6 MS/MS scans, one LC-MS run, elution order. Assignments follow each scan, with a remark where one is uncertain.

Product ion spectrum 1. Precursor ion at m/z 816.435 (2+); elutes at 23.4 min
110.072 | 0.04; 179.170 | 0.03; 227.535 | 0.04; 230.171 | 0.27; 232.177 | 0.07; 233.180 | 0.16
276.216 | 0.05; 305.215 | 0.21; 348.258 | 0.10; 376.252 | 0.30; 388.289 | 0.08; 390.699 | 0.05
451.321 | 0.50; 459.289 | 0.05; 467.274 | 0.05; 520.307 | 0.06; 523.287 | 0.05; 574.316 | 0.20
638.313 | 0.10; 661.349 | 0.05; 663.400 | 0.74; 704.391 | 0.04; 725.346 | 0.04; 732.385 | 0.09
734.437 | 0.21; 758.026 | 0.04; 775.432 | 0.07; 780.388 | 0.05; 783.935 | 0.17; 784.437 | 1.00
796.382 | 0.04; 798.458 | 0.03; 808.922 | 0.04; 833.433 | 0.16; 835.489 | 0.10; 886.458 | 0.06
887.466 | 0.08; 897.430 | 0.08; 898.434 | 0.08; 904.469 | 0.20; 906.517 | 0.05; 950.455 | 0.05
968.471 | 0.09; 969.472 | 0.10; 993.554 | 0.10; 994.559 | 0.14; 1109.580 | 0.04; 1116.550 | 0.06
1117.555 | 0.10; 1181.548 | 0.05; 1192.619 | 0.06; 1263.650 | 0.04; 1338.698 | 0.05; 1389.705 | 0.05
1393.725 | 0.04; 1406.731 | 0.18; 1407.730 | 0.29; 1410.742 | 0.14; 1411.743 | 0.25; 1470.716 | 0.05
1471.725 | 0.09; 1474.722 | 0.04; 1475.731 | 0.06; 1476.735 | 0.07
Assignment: [TMTpro]-AM[Oxidation]DSATAPDK[TMTpro] isolated at M+1
ID confidence: 99%
Annotation:
110.072 | 0.04 [?]; 179.170 | 0.03 [?]; 227.535 | 0.04 [?]; 230.171 | 0.27 [?]; 232.177 | 0.07 [?]; 233.180 | 0.16 [?]
276.216 | 0.05 [?]; 305.215 | 0.21 [intact tag]; 348.258 | 0.10 [a1]; 376.252 | 0.30 [b1]; 388.289 | 0.08 [?]; 390.699 | 0.05 [?]
451.321 | 0.50 [y1]; 459.289 | 0.05 [b2-CH4SO]; 467.274 | 0.05 [?]; 520.307 | 0.06 [?]; 523.287 | 0.05 [b2]; 574.316 | 0.20 [b3-CH4SO]
638.313 | 0.10 [b3]; 661.349 | 0.05 [b4-CH4SO]; 663.400 | 0.74 [y3]; 704.391 | 0.04 [?]; 725.346 | 0.04 [b4]; 732.385 | 0.09 [b5-CH4SO]
734.437 | 0.21 [y4]; 758.026 | 0.04 [?]; 775.432 | 0.07 [?]; 780.388 | 0.05 [?]; 783.935 | 0.17 [p-CH4SO^2+]; 784.437 | 1.00 [p-CH4SO^2+ isotope]
796.382 | 0.04 [b5]; 798.458 | 0.03 [?]; 808.922 | 0.04 [?]; 833.433 | 0.16 [b6-CH4SO]; 835.489 | 0.10 [y5]; 886.458 | 0.06 [?]
887.466 | 0.08 [?]; 897.430 | 0.08 [b6]; 898.434 | 0.08 [b6 isotope]; 904.469 | 0.20 [b7-CH4SO]; 906.517 | 0.05 [y6]; 950.455 | 0.05 [b7-H2O]
968.471 | 0.09 [b7]; 969.472 | 0.10 [b7 isotope]; 993.554 | 0.10 [y7]; 994.559 | 0.14 [y7 isotope]; 1109.580 | 0.04 [?]; 1116.550 | 0.06 [b9-CH4SO]
1117.555 | 0.10 [b9-CH4SO isotope]; 1181.548 | 0.05 [?]; 1192.619 | 0.06 [?]; 1263.650 | 0.04 [?]; 1338.698 | 0.05 [?]; 1389.705 | 0.05 [?]
1393.725 | 0.04 [?]; 1406.731 | 0.18 [?]; 1407.730 | 0.29 [?]; 1410.742 | 0.14 [?]; 1411.743 | 0.25 [?]; 1470.716 | 0.05 [?]
1471.725 | 0.09 [?]; 1474.722 | 0.04 [?]; 1475.731 | 0.06 [?]; 1476.735 | 0.07 [?]

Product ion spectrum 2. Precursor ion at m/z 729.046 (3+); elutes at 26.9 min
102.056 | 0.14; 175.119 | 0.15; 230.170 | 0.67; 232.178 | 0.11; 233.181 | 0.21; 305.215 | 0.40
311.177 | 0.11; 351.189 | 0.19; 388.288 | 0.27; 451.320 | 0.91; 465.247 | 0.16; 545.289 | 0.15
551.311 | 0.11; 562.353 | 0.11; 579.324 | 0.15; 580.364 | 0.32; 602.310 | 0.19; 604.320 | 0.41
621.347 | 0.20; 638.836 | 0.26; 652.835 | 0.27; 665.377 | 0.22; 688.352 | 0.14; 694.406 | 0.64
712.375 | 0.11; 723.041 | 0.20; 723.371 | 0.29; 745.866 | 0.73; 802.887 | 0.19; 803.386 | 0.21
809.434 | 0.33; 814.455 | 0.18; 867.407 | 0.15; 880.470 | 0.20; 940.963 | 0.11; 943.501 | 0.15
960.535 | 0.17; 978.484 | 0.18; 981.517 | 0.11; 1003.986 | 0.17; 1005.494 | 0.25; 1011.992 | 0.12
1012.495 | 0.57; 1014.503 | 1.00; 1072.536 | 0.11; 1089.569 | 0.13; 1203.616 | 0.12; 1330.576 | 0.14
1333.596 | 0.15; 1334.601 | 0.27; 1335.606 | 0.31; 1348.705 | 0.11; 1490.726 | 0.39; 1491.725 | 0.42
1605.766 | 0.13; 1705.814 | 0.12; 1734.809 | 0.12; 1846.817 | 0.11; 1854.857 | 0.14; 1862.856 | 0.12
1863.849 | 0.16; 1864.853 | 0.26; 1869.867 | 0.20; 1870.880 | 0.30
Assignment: [TMTpro]-C[Carbamidomethyl]RPLEENTADNEK[TMTpro] isolated at M+1
ID confidence: 99%
Annotation:
102.056 | 0.14 [E immonium]; 175.119 | 0.15 [?]; 230.170 | 0.67 [?]; 232.178 | 0.11 [?]; 233.181 | 0.21 [?]; 305.215 | 0.40 [intact tag]
311.177 | 0.11 [b2^2+]; 351.189 | 0.19 [b3-NH3^2+]; 388.288 | 0.27 [?]; 451.320 | 0.91 [y1]; 465.247 | 0.16 [b1]; 545.289 | 0.15 [b6^2+]
551.311 | 0.11 [?]; 562.353 | 0.11 [y2-H2O]; 579.324 | 0.15 [?]; 580.364 | 0.32 [y2]; 602.310 | 0.19 [b7^2+]; 604.320 | 0.41 [b2-NH3]
621.347 | 0.20 [b2]; 638.836 | 0.26 [?]; 652.835 | 0.27 [b8^2+]; 665.377 | 0.22 [?]; 688.352 | 0.14 [b9^2+]; 694.406 | 0.64 [y3]
712.375 | 0.11 [?]; 723.041 | 0.20 [p-NH3^3+]; 723.371 | 0.29 [p-NH3^3+ isotope]; 745.866 | 0.73 [b10^2+]; 802.887 | 0.19 [b11^2+]; 803.386 | 0.21 [b11^2+ isotope]
809.434 | 0.33 [y4]; 814.455 | 0.18 [b4-NH3]; 867.407 | 0.15 [b12^2+]; 880.470 | 0.20 [y5]; 940.963 | 0.11 [?]; 943.501 | 0.15 [b5-NH3]
960.535 | 0.17 [b5]; 978.484 | 0.18 [?]; 981.517 | 0.11 [y6]; 1003.986 | 0.17 [?]; 1005.494 | 0.25 [?]; 1011.992 | 0.12 [?]
1012.495 | 0.57 [?]; 1014.503 | 1.00 [?]; 1072.536 | 0.11 [b6-NH3]; 1089.569 | 0.13 [b6]; 1203.616 | 0.12 [b7]; 1330.576 | 0.14 [?]
1333.596 | 0.15 [?]; 1334.601 | 0.27 [?]; 1335.606 | 0.31 [?]; 1348.705 | 0.11 [?]; 1490.726 | 0.39 [b10]; 1491.725 | 0.42 [b10 isotope]
1605.766 | 0.13 [?]; 1705.814 | 0.12 [?]; 1734.809 | 0.12 [?]; 1846.817 | 0.11 [?]; 1854.857 | 0.14 [?]; 1862.856 | 0.12 [?]
1863.849 | 0.16 [?]; 1864.853 | 0.26 [?]; 1869.867 | 0.20 [?]; 1870.880 | 0.30 [?]

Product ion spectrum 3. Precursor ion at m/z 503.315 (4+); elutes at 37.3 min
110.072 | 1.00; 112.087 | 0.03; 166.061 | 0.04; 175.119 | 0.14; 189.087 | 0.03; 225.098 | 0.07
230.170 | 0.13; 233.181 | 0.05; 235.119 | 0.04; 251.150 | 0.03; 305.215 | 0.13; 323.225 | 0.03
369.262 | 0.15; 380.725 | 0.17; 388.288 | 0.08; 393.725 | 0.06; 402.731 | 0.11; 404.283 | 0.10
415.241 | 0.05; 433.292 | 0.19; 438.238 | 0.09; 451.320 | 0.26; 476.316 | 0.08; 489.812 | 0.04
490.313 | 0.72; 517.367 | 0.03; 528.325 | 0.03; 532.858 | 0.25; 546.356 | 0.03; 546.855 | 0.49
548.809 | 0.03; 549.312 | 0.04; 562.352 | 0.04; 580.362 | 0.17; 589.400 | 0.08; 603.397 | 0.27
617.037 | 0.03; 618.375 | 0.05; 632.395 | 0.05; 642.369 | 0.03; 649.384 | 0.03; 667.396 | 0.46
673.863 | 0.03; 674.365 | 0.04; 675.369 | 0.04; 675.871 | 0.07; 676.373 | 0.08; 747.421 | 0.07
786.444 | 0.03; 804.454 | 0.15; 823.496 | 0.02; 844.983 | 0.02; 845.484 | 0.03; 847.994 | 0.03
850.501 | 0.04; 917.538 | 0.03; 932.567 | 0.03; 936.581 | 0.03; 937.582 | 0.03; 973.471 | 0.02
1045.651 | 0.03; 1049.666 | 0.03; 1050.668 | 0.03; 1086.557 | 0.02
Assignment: [TMTpro]-K[TMTpro]QNLLHSEK[TMTpro] isolated at M+1
ID confidence: 99%
Annotation:
110.072 | 1.00 [H immonium]; 112.087 | 0.03 [?]; 166.061 | 0.04 [?]; 175.119 | 0.14 [?]; 189.087 | 0.03 [?]; 225.098 | 0.07 [internal-HS]
230.170 | 0.13 [?]; 233.181 | 0.05 [?]; 235.119 | 0.04 [?]; 251.150 | 0.03 [internal-LH]; 305.215 | 0.13 [intact tag]; 323.225 | 0.03 [?]
369.262 | 0.15 [b1^2+]; 380.725 | 0.17 [?]; 388.288 | 0.08 [?]; 393.725 | 0.06 [y4-H2O^2+]; 402.731 | 0.11 [y4^2+]; 404.283 | 0.10 [?]
415.241 | 0.05 [?]; 433.292 | 0.19 [b2^2+]; 438.238 | 0.09 [?]; 451.320 | 0.26 [y1]; 476.316 | 0.08 [?]; 489.812 | 0.04 [?]
490.313 | 0.72 [b3^2+]; 517.367 | 0.03 [?]; 528.325 | 0.03 [?]; 532.858 | 0.25 [?]; 546.356 | 0.03 [?]; 546.855 | 0.49 [b4^2+]
548.809 | 0.03 [?]; 549.312 | 0.04 [?]; 562.352 | 0.04 [y2-H2O]; 580.362 | 0.17 [y2]; 589.400 | 0.08 [?]; 603.397 | 0.27 [b5^2+]
617.037 | 0.03 [?]; 618.375 | 0.05 [?]; 632.395 | 0.05 [?]; 642.369 | 0.03 [?]; 649.384 | 0.03 [y3-H2O]; 667.396 | 0.46 [y3]
673.863 | 0.03 [?]; 674.365 | 0.04 [?]; 675.369 | 0.04 [?]; 675.871 | 0.07 [?]; 676.373 | 0.08 [?]; 747.421 | 0.07 [?]
786.444 | 0.03 [y4-H2O]; 804.454 | 0.15 [y4]; 823.496 | 0.02 [?]; 844.983 | 0.02 [?]; 845.484 | 0.03 [?]; 847.994 | 0.03 [?]
850.501 | 0.04 [?]; 917.538 | 0.03 [y5]; 932.567 | 0.03 [?]; 936.581 | 0.03 [?]; 937.582 | 0.03 [?]; 973.471 | 0.02 [?]
1045.651 | 0.03 [?]; 1049.666 | 0.03 [?]; 1050.668 | 0.03 [?]; 1086.557 | 0.02 [?]

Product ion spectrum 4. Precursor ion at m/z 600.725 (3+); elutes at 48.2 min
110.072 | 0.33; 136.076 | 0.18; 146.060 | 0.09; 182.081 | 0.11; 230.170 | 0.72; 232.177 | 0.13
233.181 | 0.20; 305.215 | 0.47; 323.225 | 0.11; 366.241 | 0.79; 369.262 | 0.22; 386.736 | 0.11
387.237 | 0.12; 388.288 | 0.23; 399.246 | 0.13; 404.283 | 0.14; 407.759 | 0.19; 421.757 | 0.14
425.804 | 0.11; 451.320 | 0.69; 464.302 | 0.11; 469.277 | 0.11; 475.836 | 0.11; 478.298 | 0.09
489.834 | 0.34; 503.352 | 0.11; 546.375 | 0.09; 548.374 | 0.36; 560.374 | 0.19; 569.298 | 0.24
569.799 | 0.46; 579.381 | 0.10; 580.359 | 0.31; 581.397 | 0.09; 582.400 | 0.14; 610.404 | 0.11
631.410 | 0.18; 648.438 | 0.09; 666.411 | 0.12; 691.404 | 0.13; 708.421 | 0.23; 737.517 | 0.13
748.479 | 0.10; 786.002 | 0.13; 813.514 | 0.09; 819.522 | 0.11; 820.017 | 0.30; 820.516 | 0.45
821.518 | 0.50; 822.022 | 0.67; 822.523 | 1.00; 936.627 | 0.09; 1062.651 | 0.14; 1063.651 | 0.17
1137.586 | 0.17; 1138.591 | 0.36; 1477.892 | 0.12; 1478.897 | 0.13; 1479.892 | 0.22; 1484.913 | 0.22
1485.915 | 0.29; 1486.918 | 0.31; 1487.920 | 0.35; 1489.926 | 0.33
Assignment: [TMTpro]-K[TMTpro]LQIQEK[TMTpro] isolated at M+1
ID confidence: 50%
Also possible: [TMTpro]-K[TMTpro]LQLQEK[TMTpro] isolated at M+1, probability 50%
Annotation (top candidate):
110.072 | 0.33 [?]; 136.076 | 0.18 [?]; 146.060 | 0.09 [?]; 182.081 | 0.11 [?]; 230.170 | 0.72 [?]; 232.177 | 0.13 [?]
233.181 | 0.20 [?]; 305.215 | 0.47 [intact tag]; 323.225 | 0.11 [?]; 366.241 | 0.79 [?]; 369.262 | 0.22 [b1^2+]; 386.736 | 0.11 [?]
387.237 | 0.12 [?]; 388.288 | 0.23 [?]; 399.246 | 0.13 [?]; 404.283 | 0.14 [?]; 407.759 | 0.19 [?]; 421.757 | 0.14 [?]
425.804 | 0.11 [b2^2+]; 451.320 | 0.69 [y1]; 464.302 | 0.11 [?]; 469.277 | 0.11 [?]; 475.836 | 0.11 [?]; 478.298 | 0.09 [?]
489.834 | 0.34 [b3^2+]; 503.352 | 0.11 [?]; 546.375 | 0.09 [b4^2+]; 548.374 | 0.36 [?]; 560.374 | 0.19 [?]; 569.298 | 0.24 [?]
569.799 | 0.46 [?]; 579.381 | 0.10 [?]; 580.359 | 0.31 [y2]; 581.397 | 0.09 [?]; 582.400 | 0.14 [?]; 610.404 | 0.11 [b5^2+]
631.410 | 0.18 [?]; 648.438 | 0.09 [?]; 666.411 | 0.12 [b6-NH3^2+]; 691.404 | 0.13 [?]; 708.421 | 0.23 [y3]; 737.517 | 0.13 [b1]
748.479 | 0.10 [?]; 786.002 | 0.13 [?]; 813.514 | 0.09 [?]; 819.522 | 0.11 [?]; 820.017 | 0.30 [?]; 820.516 | 0.45 [?]
821.518 | 0.50 [?]; 822.022 | 0.67 [?]; 822.523 | 1.00 [?]; 936.627 | 0.09 [?]; 1062.651 | 0.14 [y6]; 1063.651 | 0.17 [y6 isotope]
1137.586 | 0.17 [?]; 1138.591 | 0.36 [?]; 1477.892 | 0.12 [?]; 1478.897 | 0.13 [?]; 1479.892 | 0.22 [?]; 1484.913 | 0.22 [?]
1485.915 | 0.29 [?]; 1486.918 | 0.31 [?]; 1487.920 | 0.35 [?]; 1489.926 | 0.33 [?]

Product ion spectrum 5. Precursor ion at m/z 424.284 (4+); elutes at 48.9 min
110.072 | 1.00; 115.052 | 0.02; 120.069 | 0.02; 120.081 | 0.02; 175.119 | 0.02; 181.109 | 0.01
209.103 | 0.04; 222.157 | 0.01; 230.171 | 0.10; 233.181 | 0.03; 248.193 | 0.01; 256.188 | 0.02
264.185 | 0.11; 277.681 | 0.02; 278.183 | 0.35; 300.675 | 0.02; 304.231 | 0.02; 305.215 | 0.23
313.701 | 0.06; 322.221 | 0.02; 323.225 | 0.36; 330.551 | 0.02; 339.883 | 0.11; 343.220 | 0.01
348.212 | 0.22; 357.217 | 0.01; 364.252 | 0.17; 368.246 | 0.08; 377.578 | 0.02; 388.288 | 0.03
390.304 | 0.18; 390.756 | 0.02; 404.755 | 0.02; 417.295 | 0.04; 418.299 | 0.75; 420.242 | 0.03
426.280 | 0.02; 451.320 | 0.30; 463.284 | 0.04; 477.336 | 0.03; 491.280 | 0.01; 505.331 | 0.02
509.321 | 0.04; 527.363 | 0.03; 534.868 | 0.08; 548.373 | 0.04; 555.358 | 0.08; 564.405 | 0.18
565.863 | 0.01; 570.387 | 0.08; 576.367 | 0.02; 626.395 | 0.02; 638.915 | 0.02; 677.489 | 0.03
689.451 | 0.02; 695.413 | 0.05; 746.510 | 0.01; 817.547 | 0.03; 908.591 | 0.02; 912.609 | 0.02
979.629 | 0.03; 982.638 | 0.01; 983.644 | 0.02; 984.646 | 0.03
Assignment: [TMTpro]-LHASK[TMTpro]PK[TMTpro] isolated at M+1
ID confidence: 90%
Annotation:
110.072 | 1.00 [H immonium]; 115.052 | 0.02 [?]; 120.069 | 0.02 [?]; 120.081 | 0.02 [?]; 175.119 | 0.02 [?]; 181.109 | 0.01 [internal-HA-CO]
209.103 | 0.04 [internal-HA]; 222.157 | 0.01 [?]; 230.171 | 0.10 [?]; 233.181 | 0.03 [?]; 248.193 | 0.01 [?]; 256.188 | 0.02 [?]
264.185 | 0.11 [?]; 277.681 | 0.02 [?]; 278.183 | 0.35 [b2^2+]; 300.675 | 0.02 [?]; 304.231 | 0.02 [?]; 305.215 | 0.23 [intact tag]
313.701 | 0.06 [b3^2+]; 322.221 | 0.02 [?]; 323.225 | 0.36 [?]; 330.551 | 0.02 [?]; 339.883 | 0.11 [?]; 343.220 | 0.01 [?]
348.212 | 0.22 [b4-H2O^2+]; 357.217 | 0.01 [b4^2+]; 364.252 | 0.17 [?]; 368.246 | 0.08 [?]; 377.578 | 0.02 [?]; 388.288 | 0.03 [?]
390.304 | 0.18 [a1]; 390.756 | 0.02 [?]; 404.755 | 0.02 [?]; 417.295 | 0.04 [?]; 418.299 | 0.75 [b1]; 420.242 | 0.03 [?]
426.280 | 0.02 [?]; 451.320 | 0.30 [y1]; 463.284 | 0.04 [?]; 477.336 | 0.03 [?]; 491.280 | 0.01 [?]; 505.331 | 0.02 [?]
509.321 | 0.04 [?]; 527.363 | 0.03 [a2]; 534.868 | 0.08 [?]; 548.373 | 0.04 [y2]; 555.358 | 0.08 [b2]; 564.405 | 0.18 [?]
565.863 | 0.01 [?]; 570.387 | 0.08 [?]; 576.367 | 0.02 [?]; 626.395 | 0.02 [b3]; 638.915 | 0.02 [?]; 677.489 | 0.03 [?]
689.451 | 0.02 [?]; 695.413 | 0.05 [b4-H2O]; 746.510 | 0.01 [?]; 817.547 | 0.03 [?]; 908.591 | 0.02 [?]; 912.609 | 0.02 [?]
979.629 | 0.03 [?]; 982.638 | 0.01 [?]; 983.644 | 0.02 [?]; 984.646 | 0.03 [?]

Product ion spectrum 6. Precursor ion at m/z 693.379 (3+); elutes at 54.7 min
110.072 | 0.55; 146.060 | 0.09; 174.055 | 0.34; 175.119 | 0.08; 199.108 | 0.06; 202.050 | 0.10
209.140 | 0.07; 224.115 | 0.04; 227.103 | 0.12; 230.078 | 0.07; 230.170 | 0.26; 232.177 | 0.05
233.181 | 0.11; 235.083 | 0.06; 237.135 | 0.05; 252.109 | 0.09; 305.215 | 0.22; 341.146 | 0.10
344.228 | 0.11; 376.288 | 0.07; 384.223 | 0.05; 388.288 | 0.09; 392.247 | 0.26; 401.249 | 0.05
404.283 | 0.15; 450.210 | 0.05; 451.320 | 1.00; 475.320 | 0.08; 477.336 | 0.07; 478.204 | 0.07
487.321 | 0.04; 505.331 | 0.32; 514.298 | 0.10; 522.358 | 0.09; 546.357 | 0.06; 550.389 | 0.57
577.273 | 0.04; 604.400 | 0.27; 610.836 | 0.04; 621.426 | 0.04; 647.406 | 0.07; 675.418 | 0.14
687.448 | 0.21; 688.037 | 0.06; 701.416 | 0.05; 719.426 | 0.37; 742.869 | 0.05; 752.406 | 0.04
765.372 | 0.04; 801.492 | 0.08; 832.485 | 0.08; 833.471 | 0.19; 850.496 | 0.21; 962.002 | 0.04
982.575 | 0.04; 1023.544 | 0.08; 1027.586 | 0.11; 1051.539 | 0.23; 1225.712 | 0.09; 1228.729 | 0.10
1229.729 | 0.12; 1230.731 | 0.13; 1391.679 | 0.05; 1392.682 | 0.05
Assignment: [TMTpro]-SIVDNW[Dioxidation]PENHVK[TMTpro]
ID confidence: 90%
Annotation:
110.072 | 0.55 [H immonium]; 146.060 | 0.09 [?]; 174.055 | 0.34 [?]; 175.119 | 0.08 [?]; 199.108 | 0.06 [internal-PE-CO]; 202.050 | 0.10 [?]
209.140 | 0.07 [internal-HV-CO]; 224.115 | 0.04 [internal-NH-CO]; 227.103 | 0.12 [internal-PE]; 230.078 | 0.07 [internal-DN]; 230.170 | 0.26 [?]; 232.177 | 0.05 [?]
233.181 | 0.11 [?]; 235.083 | 0.06 [?]; 237.135 | 0.05 [internal-HV]; 252.109 | 0.09 [internal-NH]; 305.215 | 0.22 [intact tag]; 341.146 | 0.10 [internal-PEN]
344.228 | 0.11 [y3^2+]; 376.288 | 0.07 [?]; 384.223 | 0.05 [?]; 388.288 | 0.09 [?]; 392.247 | 0.26 [b1]; 401.249 | 0.05 [y4^2+]
404.283 | 0.15 [?]; 450.210 | 0.05 [?]; 451.320 | 1.00 [y1]; 475.320 | 0.08 [?]; 477.336 | 0.07 [a2]; 478.204 | 0.07 [internal-PENH]
487.321 | 0.04 [b2-H2O]; 505.331 | 0.32 [b2]; 514.298 | 0.10 [y6^2+]; 522.358 | 0.09 [?]; 546.357 | 0.06 [?]; 550.389 | 0.57 [y2]
577.273 | 0.04 [internal-PENHV]; 604.400 | 0.27 [b3]; 610.836 | 0.04 [?]; 621.426 | 0.04 [?]; 647.406 | 0.07 [?]; 675.418 | 0.14 [?]
687.448 | 0.21 [y3]; 688.037 | 0.06 [?]; 701.416 | 0.05 [b4-H2O]; 719.426 | 0.37 [b4]; 742.869 | 0.05 [?]; 752.406 | 0.04 [?]
765.372 | 0.04 [?]; 801.492 | 0.08 [y4]; 832.485 | 0.08 [?]; 833.471 | 0.19 [b5]; 850.496 | 0.21 [?]; 962.002 | 0.04 [?]
982.575 | 0.04 [?]; 1023.544 | 0.08 [a6]; 1027.586 | 0.11 [y6]; 1051.539 | 0.23 [b6]; 1225.712 | 0.09 [?]; 1228.729 | 0.10 [?]
1229.729 | 0.12 [?]; 1230.731 | 0.13 [?]; 1391.679 | 0.05 [b9]; 1392.682 | 0.05 [b9 isotope]

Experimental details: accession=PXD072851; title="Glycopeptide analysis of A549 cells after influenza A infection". Host proteins cross-linked to influenza A haemagglutinin were knocked down by siRNA in A549 cells, and the effect on the host proteome and on haemagglutinin glycosylation after infection was measured. Full proteome and glycopeptide-enriched samples were TMT-labelled, pooled and pre-fractionated before LC-MS/MS; these runs are full-proteome fractions of one TMT set. The sample: organism: Homo sapiens; influenza A virus; strain: A549; material: cells; fraction: F14. Digestion protease: trypsin. Fragmentation type: HCD.